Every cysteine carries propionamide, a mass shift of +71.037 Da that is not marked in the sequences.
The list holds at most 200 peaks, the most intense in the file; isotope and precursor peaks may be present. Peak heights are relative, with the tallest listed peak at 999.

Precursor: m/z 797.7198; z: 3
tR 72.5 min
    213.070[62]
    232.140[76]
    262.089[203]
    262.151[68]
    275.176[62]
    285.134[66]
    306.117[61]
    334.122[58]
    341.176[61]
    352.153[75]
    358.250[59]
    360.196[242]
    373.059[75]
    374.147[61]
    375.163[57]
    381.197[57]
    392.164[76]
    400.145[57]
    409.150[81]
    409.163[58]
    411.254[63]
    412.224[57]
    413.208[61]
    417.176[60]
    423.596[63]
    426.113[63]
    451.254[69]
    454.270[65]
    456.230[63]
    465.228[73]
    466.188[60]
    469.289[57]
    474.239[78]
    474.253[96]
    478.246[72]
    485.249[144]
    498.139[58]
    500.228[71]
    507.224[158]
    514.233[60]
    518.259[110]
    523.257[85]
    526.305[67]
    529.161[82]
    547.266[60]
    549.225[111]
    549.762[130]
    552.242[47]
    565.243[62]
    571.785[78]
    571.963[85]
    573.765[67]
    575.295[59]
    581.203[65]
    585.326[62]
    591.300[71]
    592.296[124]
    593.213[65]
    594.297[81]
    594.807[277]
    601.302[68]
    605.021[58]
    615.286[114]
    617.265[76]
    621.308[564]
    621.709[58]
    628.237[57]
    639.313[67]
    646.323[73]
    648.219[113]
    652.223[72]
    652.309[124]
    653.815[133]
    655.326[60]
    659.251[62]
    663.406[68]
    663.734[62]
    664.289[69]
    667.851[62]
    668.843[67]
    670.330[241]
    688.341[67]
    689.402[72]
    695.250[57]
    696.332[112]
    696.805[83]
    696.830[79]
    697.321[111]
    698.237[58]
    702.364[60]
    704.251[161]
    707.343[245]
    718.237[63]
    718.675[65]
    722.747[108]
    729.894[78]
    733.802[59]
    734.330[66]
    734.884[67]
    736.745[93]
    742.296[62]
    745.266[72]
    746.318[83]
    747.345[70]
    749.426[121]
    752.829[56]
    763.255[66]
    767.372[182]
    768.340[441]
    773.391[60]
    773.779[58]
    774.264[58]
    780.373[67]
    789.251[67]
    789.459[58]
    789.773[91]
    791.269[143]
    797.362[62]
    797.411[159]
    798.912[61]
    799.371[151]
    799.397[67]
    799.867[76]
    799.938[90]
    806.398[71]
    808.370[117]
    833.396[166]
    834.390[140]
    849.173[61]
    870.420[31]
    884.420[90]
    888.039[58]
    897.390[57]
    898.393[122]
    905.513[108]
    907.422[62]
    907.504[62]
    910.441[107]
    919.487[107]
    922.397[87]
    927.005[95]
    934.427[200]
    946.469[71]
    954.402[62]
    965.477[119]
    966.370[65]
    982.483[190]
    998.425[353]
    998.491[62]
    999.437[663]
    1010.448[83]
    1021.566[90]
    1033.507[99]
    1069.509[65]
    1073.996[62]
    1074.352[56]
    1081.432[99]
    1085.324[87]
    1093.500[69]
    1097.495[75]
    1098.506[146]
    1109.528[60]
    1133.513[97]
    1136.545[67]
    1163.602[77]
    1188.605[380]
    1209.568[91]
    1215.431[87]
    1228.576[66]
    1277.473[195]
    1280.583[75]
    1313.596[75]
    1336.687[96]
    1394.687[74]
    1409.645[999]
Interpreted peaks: y12 (1409.645), y5 (621.308), y6 (768.340), y8 (998.425), b3 (360.196), y8-CH4SO (934.427), b9 (982.483), y14-H2O²⁺ (834.390), b5 (518.259), y12-NH3²⁺ (696.805), int. M(ox)FN (409.150), y4 (474.239), y2 (232.140), y9 (1097.495), int. TSYL (465.228), b6-H2O (601.302), y4-H2O (456.230), y7 (897.390)
Ranking:
- VLM(ox)ASTSYLPSQVTEM(ox)FNQGR - 90%
Mods: oxidation on M3 and oxidation on M16 | Formula: C102H163N27O35S2 | Bonds covered: 10 of 20 | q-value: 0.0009 | Order not shown by the fragments: V1-M3, A4-S5, T6-L9, P10-Q12, N18-Q19, G20-R21

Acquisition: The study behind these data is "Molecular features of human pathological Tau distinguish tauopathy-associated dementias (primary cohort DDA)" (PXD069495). Organism(s): Homo sapiens. Sample details: material: cerebral cortex; clinical group: chronic traumatic encephalopathy; extract: sarkosyl-insoluble fraction. Digestion: trypsin. The measurements were made on timsTOF Pro.